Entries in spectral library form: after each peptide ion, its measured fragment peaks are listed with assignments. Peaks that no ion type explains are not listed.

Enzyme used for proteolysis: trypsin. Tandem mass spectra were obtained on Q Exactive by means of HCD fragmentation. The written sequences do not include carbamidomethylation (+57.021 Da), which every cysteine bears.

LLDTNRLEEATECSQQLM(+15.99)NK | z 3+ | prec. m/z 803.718
<pre>
199.18  100 <a2>
938.48  93 <b8-NH3>
864.42  43 <y7>
408.19  39 <y3>
227.18  39 <b2>
261.16  38 <y2>
955.51  36 <b8>
1024.45  35 <y8>
521.28  32 <y4>
469.75  32 <b8-NH3++>
1155.58  31 <b10>
217.08  30 <internal DT>
129.10  28 <y1-H2O>
457.28  19 <y4-CH4SO>
133.04  18 <immonium C(cam)>
760.37  17 <y6-NH3>
649.33  17 <y5>
101.07  16 <immonium Q>
1153.51  16 <y9>
1257.63  15 <b11 isotope>
632.31  15 <y5-NH3>
1385.67  15 <b12>
102.06  15 <immonium E>
713.39  14 <b6>
344.19  13 <y3-CH4SO>
1256.64  13 <b11>
147.11  13 <y1>
1089.50  13 <y9-CH4SO>
</pre>
ID confidence: 99%

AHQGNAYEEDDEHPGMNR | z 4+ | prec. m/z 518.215
<pre>
574.28  100 <y5>
136.08  92 <immonium Y>
579.26  45 <b6>
110.07  34 <immonium H>
102.06  15 <immonium E>
535.72  14 <y9++>
209.10  14 <b2>
664.76  13 <y11++>
175.12  12 <y1>
477.23  12 <y4>
711.34  11 <y6>
655.76  11 <y11-H2O++>
267.11  11 <internal EH>
508.23  11 <b5>
600.25  10 <y10++>
249.10  9 <internal EH-H2O>
591.24  9 <y10-H2O++>
235.12  8 <internal HP>
551.27  8 <a6>
356.17  7 <y6++>
742.33  7 <b7>
478.21  6 <y8++>
562.24  6 <b6-NH3>
557.25  5 <y5-NH3>
337.16  5 <b3>
591.73  5 <y10-NH3++>
287.64  5 <y5++>
725.31  5 <b7-NH3>
497.16  4 <internal DDEH>
491.21  3 <b5-NH3>
840.38  3 <y7>
420.70  3 <y7++>
</pre>
ID confidence: 99%

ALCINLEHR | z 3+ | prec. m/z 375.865
<pre>
157.13  100 <a2>
668.35  92 <y5>
312.18  55 <y2>
133.04  47 <immonium C(cam)>
175.12  43 <y1>
554.30  32 <y4>
441.22  32 <y3>
781.43  26 <y6>
651.32  19 <y5-NH3>
388.16  17 <internal CIN>
110.07  15 <immonium H>
185.13  14 <b2>
462.72  11 <y7-NH3++>
345.16  9 <b3>
158.09  6 <y1-NH3>
</pre>
ID confidence: 99%

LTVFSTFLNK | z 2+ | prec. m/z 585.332
<pre>
856.46  100 <y7>
955.52  82 <y8>
120.08  76 <immonium F>
709.38  74 <y6>
187.14  72 <a2>
197.13  61 <b2-H2O>
215.14  61 <b2>
296.20  53 <b3-H2O>
261.16  45 <y2>
129.10  42 <y1-H2O>
374.24  35 <y3>
1056.57  28 <y9>
219.15  26 <internal VF-CO>
247.14  24 <internal VF>
521.31  21 <y4>
</pre>
ID confidence: 99%

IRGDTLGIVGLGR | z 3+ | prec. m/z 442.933
<pre>
402.25  100 <y4>
713.39  95 <b7>
501.31  70 <y5>
798.48  31 <a8>
826.48  30 <b8>
127.09  24 <b2-NH3++>
543.29  22 <b5>
671.42  22 <y7>
345.22  13 <y3>
143.12  13 <internal LG-CO>
685.40  11 <a7>
175.12  11 <y1>
215.11  11 <y2-NH3>
232.14  8 <y2>
656.37  8 <b6>
171.11  7 <internal LG>
628.38  6 <a6>
129.10  6 <internal VG-CO>
525.28  5 <b5-H2O>
614.40  5 <y6>
158.09  5 <y1-NH3>
385.22  5 <y4-NH3>
251.16  4 <y5++>
253.17  3 <b2-NH3>
515.29  3 <a5>
157.10  3 <internal VG>
328.20  3 <y3-NH3>
327.21  2 <internal GIVG>
112.09  2 <immonium R-NH3>
484.29  2 <y5-NH3>
</pre>
ID confidence: 99%

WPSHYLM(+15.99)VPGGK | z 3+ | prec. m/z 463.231
<pre>
358.21  100 <y4>
159.09  88 <immonium W>
110.07  24 <immonium H>
261.16  23 <y3>
136.08  17 <immonium Y>
129.10  16 <y1-H2O>
204.13  15 <y2>
880.46  14 <y8>
509.26  12 <y9++>
816.46  11 <y8-CH4SO>
457.28  10 <y5>
717.40  10 <y7>
601.31  10 <y11++>
477.26  9 <y9-CH4SO++>
340.20  8 <y4-H2O>
604.31  8 <y6>
147.11  8 <y1>
540.32  8 <y6-CH4SO>
745.33  8 <internal PSHYLM(+15.99)>
225.10  8 <internal SH>
569.31  8 <y11-CH4SO++>
653.40  7 <y7-CH4SO>
179.61  7 <y4++>
212.10  7 <internal PGG>
130.09  7 <y1-NH3>
186.12  5 <y2-H2O>
552.78  5 <y10++>
322.15  5 <internal PSH>
304.14  5 <internal PSH-H2O>
485.22  5 <internal PSHY>
155.08  5 <internal PG>
301.13  5 <internal HY>
598.30  4 <internal PSHYL>
273.13  3 <internal HY-CO>
388.16  3 <internal SHY>
520.78  3 <y10-CH4SO++>
424.19  3 <internal YLM(+15.99)>
</pre>
ID confidence: 99%